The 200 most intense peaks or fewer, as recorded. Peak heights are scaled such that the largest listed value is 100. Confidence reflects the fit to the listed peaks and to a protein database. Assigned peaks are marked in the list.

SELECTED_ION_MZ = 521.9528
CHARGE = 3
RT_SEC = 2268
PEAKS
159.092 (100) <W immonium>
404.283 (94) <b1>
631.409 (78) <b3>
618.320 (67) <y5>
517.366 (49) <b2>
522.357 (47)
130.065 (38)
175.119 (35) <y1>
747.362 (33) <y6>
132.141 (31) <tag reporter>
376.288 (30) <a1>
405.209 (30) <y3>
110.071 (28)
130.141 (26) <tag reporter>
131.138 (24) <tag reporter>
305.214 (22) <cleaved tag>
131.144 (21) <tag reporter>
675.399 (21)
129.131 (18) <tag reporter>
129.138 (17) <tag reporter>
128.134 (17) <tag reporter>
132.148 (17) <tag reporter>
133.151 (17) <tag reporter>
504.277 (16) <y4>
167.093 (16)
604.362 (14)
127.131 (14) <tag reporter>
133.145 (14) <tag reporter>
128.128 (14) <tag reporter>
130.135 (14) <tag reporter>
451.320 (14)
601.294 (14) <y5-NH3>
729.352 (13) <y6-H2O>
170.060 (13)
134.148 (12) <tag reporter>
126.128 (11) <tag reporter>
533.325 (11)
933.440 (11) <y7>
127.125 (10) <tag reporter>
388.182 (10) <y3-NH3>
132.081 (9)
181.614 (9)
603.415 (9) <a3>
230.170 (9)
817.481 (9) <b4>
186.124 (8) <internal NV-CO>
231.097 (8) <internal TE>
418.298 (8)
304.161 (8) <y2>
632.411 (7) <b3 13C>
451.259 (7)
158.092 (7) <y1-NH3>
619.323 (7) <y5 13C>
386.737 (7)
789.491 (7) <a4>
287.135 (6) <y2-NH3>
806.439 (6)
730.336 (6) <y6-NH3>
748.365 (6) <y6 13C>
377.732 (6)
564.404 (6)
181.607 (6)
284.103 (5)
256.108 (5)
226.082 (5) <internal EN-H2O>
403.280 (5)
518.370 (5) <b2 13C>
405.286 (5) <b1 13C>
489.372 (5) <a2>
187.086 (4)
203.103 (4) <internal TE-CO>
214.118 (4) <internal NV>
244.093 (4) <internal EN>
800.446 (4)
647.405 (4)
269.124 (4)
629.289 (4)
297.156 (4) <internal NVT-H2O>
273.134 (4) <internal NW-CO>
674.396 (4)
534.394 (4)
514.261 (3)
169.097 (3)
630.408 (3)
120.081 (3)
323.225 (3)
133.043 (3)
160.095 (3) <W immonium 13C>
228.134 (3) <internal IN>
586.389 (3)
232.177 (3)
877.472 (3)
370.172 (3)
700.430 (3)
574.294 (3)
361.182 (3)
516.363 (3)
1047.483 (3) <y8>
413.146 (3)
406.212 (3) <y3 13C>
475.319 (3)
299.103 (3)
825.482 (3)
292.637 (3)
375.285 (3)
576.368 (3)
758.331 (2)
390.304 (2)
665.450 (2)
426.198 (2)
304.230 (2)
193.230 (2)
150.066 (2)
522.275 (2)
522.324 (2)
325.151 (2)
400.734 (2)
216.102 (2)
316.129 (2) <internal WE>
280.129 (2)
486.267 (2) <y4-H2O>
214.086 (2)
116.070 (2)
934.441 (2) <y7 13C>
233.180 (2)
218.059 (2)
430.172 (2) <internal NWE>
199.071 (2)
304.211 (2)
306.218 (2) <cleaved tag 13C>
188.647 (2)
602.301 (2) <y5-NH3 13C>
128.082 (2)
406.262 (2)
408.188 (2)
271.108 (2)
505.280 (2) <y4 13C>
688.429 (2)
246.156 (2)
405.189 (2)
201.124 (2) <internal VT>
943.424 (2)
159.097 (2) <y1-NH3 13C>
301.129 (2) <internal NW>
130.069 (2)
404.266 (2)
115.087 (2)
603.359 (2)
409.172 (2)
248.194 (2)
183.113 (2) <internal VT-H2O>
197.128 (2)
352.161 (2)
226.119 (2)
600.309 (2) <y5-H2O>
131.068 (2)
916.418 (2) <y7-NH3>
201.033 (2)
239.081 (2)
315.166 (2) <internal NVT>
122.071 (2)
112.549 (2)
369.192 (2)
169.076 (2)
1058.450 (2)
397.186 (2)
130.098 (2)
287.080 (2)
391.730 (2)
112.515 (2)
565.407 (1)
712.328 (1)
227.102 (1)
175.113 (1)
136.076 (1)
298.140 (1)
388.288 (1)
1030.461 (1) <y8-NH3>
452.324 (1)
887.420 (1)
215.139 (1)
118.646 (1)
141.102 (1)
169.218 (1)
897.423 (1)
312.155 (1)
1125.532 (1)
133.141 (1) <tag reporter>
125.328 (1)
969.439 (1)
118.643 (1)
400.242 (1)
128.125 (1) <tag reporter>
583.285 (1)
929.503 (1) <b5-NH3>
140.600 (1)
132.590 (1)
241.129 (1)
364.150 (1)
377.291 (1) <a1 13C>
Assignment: [TMTpro]-VINWENVTER
Match confidence: 0.99
Mods: a TMTpro tag on the N-terminus; Formula: C63[13C]7H111N17[15N]2O21; Calculated mass: 1562.8377 Da; Mass error: -0.8 ppm; Backbone bonds with an ion: 9 of 9; From protein: Superoxide dismutase [Mn], mitochondrial (SOD2, P04179); Location: 207-216; Termini: one end was not made by the enzyme

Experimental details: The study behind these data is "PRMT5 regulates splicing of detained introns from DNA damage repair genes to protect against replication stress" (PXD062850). Sample from Homo sapiens. The digestion used trypsin. Data were collected with HCD fragmentation on Orbitrap Eclipse.